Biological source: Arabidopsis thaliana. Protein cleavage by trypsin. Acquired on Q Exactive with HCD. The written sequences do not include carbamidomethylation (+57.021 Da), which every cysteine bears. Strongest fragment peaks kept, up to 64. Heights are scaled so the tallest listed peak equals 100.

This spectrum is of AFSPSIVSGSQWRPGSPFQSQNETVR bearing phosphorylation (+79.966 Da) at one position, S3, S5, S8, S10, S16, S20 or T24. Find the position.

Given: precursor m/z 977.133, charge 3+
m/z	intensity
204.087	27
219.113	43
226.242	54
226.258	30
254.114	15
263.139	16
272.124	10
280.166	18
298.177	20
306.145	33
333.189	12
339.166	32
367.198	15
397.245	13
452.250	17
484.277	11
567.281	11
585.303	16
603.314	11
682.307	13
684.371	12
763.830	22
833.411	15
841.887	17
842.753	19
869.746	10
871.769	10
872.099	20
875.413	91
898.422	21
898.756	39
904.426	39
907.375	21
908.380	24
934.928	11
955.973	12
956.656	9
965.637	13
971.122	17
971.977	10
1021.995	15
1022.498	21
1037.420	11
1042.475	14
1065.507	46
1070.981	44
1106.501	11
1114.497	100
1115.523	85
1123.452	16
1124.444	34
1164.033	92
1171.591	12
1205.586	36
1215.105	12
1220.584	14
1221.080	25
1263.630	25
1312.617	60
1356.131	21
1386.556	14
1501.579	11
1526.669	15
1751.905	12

The modified site is S16, giving AFSPSIVSGSQWRPGS[Phospho]PFQSQNETVR. S16 accounts for y7 at 833.411 and y10 at 1205.586, which S20 cannot do. Checked against y13^2 at 763.830, y14^2 at 841.887 and y13 at 1526.669: S16 fits, no fit for S10. Ion evidence (y13^2 at 763.830, y14^2 at 841.887 and y18^2 at 1070.981) fits S16, not S8.

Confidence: 90%
Fragment assignments:
219.113	b2
254.114	int SPS-H2O
272.124	int SPS
280.166	int PSI-H2O
298.177	int PSI
306.145	b3
397.245	int PSIV
484.277	int PSIVS
585.303	b6-H2O
603.314	b6
684.371	b7-H2O
763.830	y13^2
833.411	y7
841.887	y14^2
875.413	y23^3
904.426	y24^3
934.928	y15^2
971.122	precursor-H2O^3
1021.995	y18-H3PO4^2
1022.498	y18-H3PO4^2 iso1
1042.475	y17^2
1065.507	y19-H3PO4^2
1070.981	y18^2
1114.497	y19^2
1164.033	y20^2
1171.591	y21-H3PO4^2
1205.586	y10
1215.105	y22-H3PO4^2
1220.584	y21^2
1221.080	y21^2 iso1
1263.630	y23-H3PO4^2
1312.617	y23^2
1356.131	y24^2
1526.669	y13